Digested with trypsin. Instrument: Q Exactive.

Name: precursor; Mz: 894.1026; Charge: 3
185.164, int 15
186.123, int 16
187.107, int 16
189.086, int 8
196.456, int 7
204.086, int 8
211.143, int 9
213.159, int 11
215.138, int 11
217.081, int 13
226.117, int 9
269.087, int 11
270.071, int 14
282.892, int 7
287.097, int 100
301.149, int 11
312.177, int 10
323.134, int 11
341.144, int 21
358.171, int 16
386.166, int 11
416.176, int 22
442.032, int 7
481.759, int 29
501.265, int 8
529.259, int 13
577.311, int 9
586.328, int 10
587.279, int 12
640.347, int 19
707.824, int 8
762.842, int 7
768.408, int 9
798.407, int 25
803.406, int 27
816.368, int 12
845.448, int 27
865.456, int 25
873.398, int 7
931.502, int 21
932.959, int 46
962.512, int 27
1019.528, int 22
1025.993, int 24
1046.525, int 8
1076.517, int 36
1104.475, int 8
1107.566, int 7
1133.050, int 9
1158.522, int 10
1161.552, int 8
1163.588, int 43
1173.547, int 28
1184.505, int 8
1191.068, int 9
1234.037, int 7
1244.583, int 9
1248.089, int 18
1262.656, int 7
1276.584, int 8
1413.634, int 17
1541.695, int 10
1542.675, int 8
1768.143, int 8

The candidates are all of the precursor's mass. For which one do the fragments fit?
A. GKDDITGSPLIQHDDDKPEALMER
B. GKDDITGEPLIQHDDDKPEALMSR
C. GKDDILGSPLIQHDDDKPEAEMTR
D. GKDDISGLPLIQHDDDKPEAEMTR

Answer: B
Totals of matched b and y ions: 8 for A, 18 for B, 7 for C and 7 for D.

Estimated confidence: very high
Ion assignments:
577.311	y5
803.406	y7
931.502	y8
1046.525	y9
1161.552	y10
1276.584	y11
1413.634	y12
1541.695	y13
932.959	y16²⁺
1025.993	y18²⁺
1076.517	y19²⁺
1133.050	y20²⁺
1248.089	y22²⁺
186.123	b2
301.149	b3
416.176	b4
529.259	b5
816.368	b8
762.842	y13-NH3²⁺
1244.583	b23-H2O²⁺
501.265	a5